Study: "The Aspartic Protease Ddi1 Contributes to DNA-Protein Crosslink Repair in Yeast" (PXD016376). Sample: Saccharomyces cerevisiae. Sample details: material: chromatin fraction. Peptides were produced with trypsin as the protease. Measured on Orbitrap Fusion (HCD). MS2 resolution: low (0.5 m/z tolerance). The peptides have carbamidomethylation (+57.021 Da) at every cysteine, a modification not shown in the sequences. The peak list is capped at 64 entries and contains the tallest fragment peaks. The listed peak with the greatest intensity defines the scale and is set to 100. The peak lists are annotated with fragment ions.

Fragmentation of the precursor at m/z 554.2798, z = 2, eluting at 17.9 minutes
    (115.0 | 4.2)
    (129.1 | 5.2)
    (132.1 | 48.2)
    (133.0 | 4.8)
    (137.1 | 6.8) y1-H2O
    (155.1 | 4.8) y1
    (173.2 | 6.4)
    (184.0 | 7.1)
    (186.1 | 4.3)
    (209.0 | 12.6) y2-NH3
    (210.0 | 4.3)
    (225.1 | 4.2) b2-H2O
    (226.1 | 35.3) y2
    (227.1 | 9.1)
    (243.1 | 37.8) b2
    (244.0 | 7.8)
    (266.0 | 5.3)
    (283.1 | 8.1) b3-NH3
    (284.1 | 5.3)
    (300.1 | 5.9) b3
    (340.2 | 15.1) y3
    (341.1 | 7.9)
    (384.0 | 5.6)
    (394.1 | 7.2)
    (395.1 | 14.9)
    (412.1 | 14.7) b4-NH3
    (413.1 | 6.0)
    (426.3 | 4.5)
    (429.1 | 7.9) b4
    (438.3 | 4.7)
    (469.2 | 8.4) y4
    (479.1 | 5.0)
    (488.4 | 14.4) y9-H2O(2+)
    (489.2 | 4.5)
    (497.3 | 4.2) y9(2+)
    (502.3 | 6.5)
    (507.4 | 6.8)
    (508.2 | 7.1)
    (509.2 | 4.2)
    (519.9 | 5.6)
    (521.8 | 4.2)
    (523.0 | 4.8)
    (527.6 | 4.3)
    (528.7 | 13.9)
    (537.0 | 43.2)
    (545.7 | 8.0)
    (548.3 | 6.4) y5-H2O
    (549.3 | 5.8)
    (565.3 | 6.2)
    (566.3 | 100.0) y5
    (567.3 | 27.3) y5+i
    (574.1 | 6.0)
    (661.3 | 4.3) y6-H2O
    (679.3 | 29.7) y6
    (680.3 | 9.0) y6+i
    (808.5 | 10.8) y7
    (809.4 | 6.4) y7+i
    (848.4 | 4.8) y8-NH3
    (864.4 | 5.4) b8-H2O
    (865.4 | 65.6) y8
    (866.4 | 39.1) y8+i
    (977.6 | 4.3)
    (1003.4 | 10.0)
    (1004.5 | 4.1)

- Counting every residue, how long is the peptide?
  Peptide length = 10 residues.

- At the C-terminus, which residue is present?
  The residue is lysine (K).

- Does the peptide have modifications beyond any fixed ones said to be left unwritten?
  Modified: yes (a heavy SILAC label on K10).

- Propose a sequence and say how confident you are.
  1. NQGELPENAK[+8.0142] | 99%

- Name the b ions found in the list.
  b2, b3 and b4.

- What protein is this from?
  Eukaryotic translation initiation factor 1A (TIF11, P38912), residues 105 to 114.